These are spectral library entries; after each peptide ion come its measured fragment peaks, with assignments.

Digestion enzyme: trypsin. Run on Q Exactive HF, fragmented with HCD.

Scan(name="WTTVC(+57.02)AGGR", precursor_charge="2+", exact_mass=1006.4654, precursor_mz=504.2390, mass=[101.072, 127.087, 129.102, 130.065, 132.081, 133.043, 136.076, 147.113, 154.097, 155.081, 157.133, 159.091, 170.060, 170.097, 172.108, 173.092, 173.129, 175.119, 182.092, 183.077, 185.091, 187.088, 200.103, 200.139, 201.124, 209.404, 209.428, 215.118, 216.114, 218.149, 242.129, 243.111, 255.144, 260.140, 270.123, 271.108, 272.172, 286.176, 288.134, 289.163, 302.102, 331.234, 349.149, 357.214, 360.199, 367.161, 371.171, 371.240, 393.190, 442.278, 485.759, 494.764, 495.727, 520.229, 605.341, 619.298, 706.384, 707.400, 720.344, 777.369, 785.370, 807.435, 821.393, 876.398], relInt=[4, 4, 16, 38, 13, 4, 13, 12, 14, 11, 3, 68, 12, 6, 12, 11, 5, 16, 17, 3, 7, 3, 10, 5, 4, 14, 9, 5, 5, 24, 12, 5, 11, 15, 10, 15, 28, 16, 13, 19, 11, 9, 5, 4, 23, 15, 14, 14, 5, 36, 11, 38, 3, 62, 31, 33, 18, 5, 100, 3, 5, 37, 40, 4], ion=["", "", "", "", "", "Imm-C(cam)", "", "", "", "", "", "Imm-W", "", "", "", "", "int(TV-CO)", "y1", "", "", "", "", "", "", "int(TV)", "", "", "", "", "", "", "", "", "a2", "b2-H2O", "", "", "", "b2", "y3", "", "", "", "", "y4", "", "b3-H2O", "", "", "", "", "", "prec-NH3^2", "y5", "", "y6", "", "", "y7", "", "", "", "y8", ""])
Estimated confidence: 0.99

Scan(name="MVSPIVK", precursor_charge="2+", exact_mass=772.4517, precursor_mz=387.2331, mass=[102.426, 104.053, 115.929, 120.082, 129.103, 130.086, 136.076, 141.101, 147.113, 149.961, 155.118, 157.098, 158.100, 183.113, 183.149, 185.093, 185.165, 187.107, 200.140, 203.100, 203.103, 203.121, 203.143, 208.952, 211.145, 213.160, 226.119, 228.170, 231.116, 243.157, 244.166, 246.127, 246.181, 260.196, 266.151, 280.166, 284.158, 298.176, 300.135, 302.096, 310.213, 339.202, 359.267, 363.232, 369.250, 397.245, 430.245, 456.318, 485.309, 496.315, 525.341, 543.257, 543.350, 545.307, 624.404, 634.395, 642.420, 652.405], relInt=[1, 37, 1, 2, 14, 10, 2, 2, 13, 1, 6, 2, 33, 2, 8, 2, 27, 1, 11, 3, 3, 100, 2, 15, 7, 8, 6, 3, 19, 2, 1, 1, 21, 3, 2, 5, 1, 19, 2, 7, 5, 3, 2, 5, 7, 18, 2, 24, 35, 3, 8, 3, 73, 6, 2, 1, 36, 1], ion=["", "Imm-M", "", "", "y1-H2O", "y1-NH3", "", "", "y1", "", "", "int(SP-CO)", "", "", "int(PI-CO)", "int(SP)", "int(IV-CO)", "int(VS)", "", "", "", "a2", "", "", "int(PI)", "int(IV)", "", "y2-H2O", "b2", "", "", "", "y2", "", "int(VSP-H2O)", "int(SPI-H2O)", "int(VSP)", "int(SPI)", "b3-H2O", "", "int(PIV)", "", "y3", "", "", "int(VSPI)", "", "y4", "", "", "y5-H2O", "", "y5", "", "y6-H2O", "", "y6", ""])
Estimated confidence: 0.99

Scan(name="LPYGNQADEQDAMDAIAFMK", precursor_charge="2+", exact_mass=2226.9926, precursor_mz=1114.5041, mass=[120.081, 123.829, 123.885, 129.102, 130.087, 136.075, 147.113, 183.150, 211.144, 261.123, 278.153, 302.095, 318.112, 318.148, 374.207, 425.221, 431.229, 432.187, 496.258, 545.273, 560.246, 562.299, 609.345, 616.262, 631.284, 651.784, 656.304, 673.330, 680.379, 717.305, 727.343, 744.368, 746.312, 774.818, 795.413, 810.337, 859.390, 866.886, 902.403, 926.447, 988.445, 997.486, 1009.426, 1009.930, 1057.961, 1105.520, 1106.007, 1106.488, 1112.516, 1231.530, 1240.574, 1302.549, 1369.600, 1484.634, 1548.625, 1555.664, 1556.689, 1619.661, 1683.728, 1733.741, 1803.766, 1854.792, 2017.843, 2018.899], relInt=[10, 9, 7, 13, 5, 11, 20, 21, 24, 6, 50, 22, 14, 5, 23, 70, 11, 10, 100, 22, 9, 5, 18, 5, 4, 26, 11, 28, 42, 6, 5, 17, 6, 16, 19, 16, 27, 10, 4, 14, 10, 28, 4, 10, 38, 6, 25, 18, 17, 17, 17, 11, 23, 30, 12, 25, 15, 13, 4, 4, 5, 13, 11, 4], ion=["Imm-F", "", "", "y1-H2O", "y1-NH3", "Imm-Y", "y1", "a2", "b2", "y2-NH3", "y2", "", "int(DAM)", "", "b3", "y3", "b4", "int(PYGN)", "y4", "b5", "int(PYGNQ)", "", "y5", "", "int(PYGNQA)", "", "b6-NH3", "b6", "y6", "", "b7-NH3", "b7", "", "", "y7", "", "b8", "", "", "y8", "b9", "y9", "y18^2", "y18^2+i", "y19^2", "", "prec-NH3^2", "", "y10", "b11", "y11", "b12", "y12", "y13", "b14", "y14", "", "b15", "y15", "", "b17", "y17", "y18", ""])
Estimated confidence: 0.99

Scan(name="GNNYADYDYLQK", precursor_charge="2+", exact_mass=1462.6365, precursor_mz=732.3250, mass=[123.342, 129.102, 130.086, 136.076, 147.113, 155.045, 172.073, 172.087, 175.119, 180.749, 200.140, 209.523, 210.131, 228.132, 242.150, 250.118, 258.145, 269.090, 275.170, 278.112, 286.115, 294.178, 302.099, 344.697, 387.129, 388.255, 404.157, 415.218, 421.180, 449.174, 458.168, 475.193, 486.160, 550.172, 551.320, 666.346, 829.404, 944.435, 1015.473, 1041.352, 1046.539, 1178.530, 1271.515, 1457.434], relInt=[5, 9, 8, 47, 26, 9, 45, 7, 9, 6, 9, 7, 48, 8, 30, 34, 23, 11, 29, 8, 39, 7, 13, 7, 30, 12, 11, 24, 13, 10, 9, 9, 10, 6, 24, 26, 27, 71, 100, 7, 7, 28, 7, 8], ion=["", "y1-H2O", "y1-NH3", "Imm-Y", "y1", "b2-NH3", "b2", "", "", "", "", "", "", "", "int(LQ)", "int(NY-CO)", "y2-NH3", "b3-NH3", "y2", "int(NY)", "b3", "", "", "", "", "y3", "", "", "a4", "b4", "", "", "", "", "y4", "y5", "y6", "y7", "y8", "", "", "y9", "", ""])
Estimated confidence: 0.99

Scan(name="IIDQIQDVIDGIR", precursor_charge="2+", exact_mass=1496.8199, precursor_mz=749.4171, mass=[101.071, 120.081, 133.061, 147.112, 171.968, 175.119, 187.145, 199.181, 201.124, 214.156, 215.139, 227.067, 227.175, 229.119, 242.150, 244.093, 283.142, 301.151, 302.082, 312.154, 314.206, 342.201, 345.224, 353.180, 357.177, 359.229, 385.169, 385.450, 408.212, 442.267, 460.252, 468.213, 470.260, 538.318, 555.348, 573.335, 583.341, 672.402, 755.348, 787.432, 823.957, 826.420, 857.498, 897.476, 898.453, 915.490, 925.486, 972.536, 1028.573, 1085.632, 1139.608, 1156.623, 1157.595, 1198.711, 1254.628, 1271.659, 1303.004, 1359.761, 1385.750], relInt=[3, 3, 4, 3, 3, 14, 13, 100, 5, 4, 8, 3, 56, 4, 5, 45, 3, 5, 20, 3, 4, 22, 51, 2, 32, 14, 4, 2, 2, 9, 27, 4, 52, 3, 4, 26, 17, 24, 3, 43, 3, 3, 4, 5, 9, 89, 3, 4, 48, 4, 4, 12, 4, 3, 2, 61, 2, 3, 2], ion=["Imm-Q", "", "", "", "", "y1", "", "a2", "int(ID-CO)", "int(QI-CO)", "", "", "b2", "int(ID)", "int(QI)", "int(DQ)", "", "", "", "", "a3", "b3", "y3", "", "int(IDQ)", "", "", "", "", "a4", "y4", "", "b4", "", "a5", "y5", "b5", "y6", "", "y7", "", "b7", "", "y8-H2O", "y8-NH3", "y8", "", "", "y9", "", "y10-NH3", "y10", "", "", "y11-NH3", "y11", "", "", ""])
Estimated confidence: 0.99